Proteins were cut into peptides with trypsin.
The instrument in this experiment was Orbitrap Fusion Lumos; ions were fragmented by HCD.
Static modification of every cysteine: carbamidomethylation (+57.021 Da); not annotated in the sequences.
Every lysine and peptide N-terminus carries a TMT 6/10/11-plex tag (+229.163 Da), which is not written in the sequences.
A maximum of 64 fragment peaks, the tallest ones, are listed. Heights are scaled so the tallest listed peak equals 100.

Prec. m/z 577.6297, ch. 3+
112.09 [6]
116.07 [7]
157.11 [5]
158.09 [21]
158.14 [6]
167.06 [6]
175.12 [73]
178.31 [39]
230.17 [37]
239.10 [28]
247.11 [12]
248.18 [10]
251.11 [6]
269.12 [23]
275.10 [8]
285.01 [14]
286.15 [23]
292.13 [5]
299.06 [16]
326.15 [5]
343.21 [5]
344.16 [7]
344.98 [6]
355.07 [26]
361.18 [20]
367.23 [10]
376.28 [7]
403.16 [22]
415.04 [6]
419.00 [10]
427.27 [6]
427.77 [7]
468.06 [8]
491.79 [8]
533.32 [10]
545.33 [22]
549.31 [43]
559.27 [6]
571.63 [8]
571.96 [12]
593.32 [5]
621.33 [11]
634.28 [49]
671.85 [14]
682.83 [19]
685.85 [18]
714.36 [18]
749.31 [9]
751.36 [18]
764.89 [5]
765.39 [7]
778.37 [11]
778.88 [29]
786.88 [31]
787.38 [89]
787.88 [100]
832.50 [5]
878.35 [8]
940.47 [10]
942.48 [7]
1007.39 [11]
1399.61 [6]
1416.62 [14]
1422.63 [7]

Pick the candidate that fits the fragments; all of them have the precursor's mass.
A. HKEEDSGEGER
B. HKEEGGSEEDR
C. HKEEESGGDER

A; HKEEDSGEGER. Matched b and y fragment ions: 14 for A, 9 for B and 10 for C.

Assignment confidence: secure
Annotated peaks:
  112.09 imm(R-17)
  157.11 y1-18
  158.09 y1-17
  175.12 y1
  230.17 intact tag
  286.15 y2-18
  344.16 y3-17
  361.18 y3
  367.23 b1
  427.27 b3^2
  427.77 b3^2 isotope
  491.79 b4^2
  549.31 b5^2
  571.63 p-18^3
  571.96 p-18^3 isotope
  621.33 b7^2
  634.28 y6
  682.83 y10^2
  685.85 b8^2
  714.36 b9^2
  749.31 y7
  878.35 y8
  1007.39 y9